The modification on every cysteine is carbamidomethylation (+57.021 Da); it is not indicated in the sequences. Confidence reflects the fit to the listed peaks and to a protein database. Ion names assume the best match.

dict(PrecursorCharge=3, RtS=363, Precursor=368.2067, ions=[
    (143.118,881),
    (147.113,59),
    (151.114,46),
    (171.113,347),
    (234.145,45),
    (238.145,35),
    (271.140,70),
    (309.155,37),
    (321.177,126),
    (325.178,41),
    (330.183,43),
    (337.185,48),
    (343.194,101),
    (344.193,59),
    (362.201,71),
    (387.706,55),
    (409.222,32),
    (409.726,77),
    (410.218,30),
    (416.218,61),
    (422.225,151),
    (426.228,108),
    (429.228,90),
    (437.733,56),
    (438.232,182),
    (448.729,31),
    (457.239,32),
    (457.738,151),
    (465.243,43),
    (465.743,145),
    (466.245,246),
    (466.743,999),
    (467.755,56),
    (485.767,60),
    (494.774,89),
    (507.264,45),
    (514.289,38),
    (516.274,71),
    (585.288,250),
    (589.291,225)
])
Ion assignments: none
Proposed peptide: no reliable match
Measured neutral mass: 1101.598 Da

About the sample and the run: Sample organism: Homo sapiens. Experimental condition: treatment: vehicle (DMSO). Proteolytic enzyme: trypsin. Which instrument and fragmentation? Orbitrap Fusion Lumos and HCD.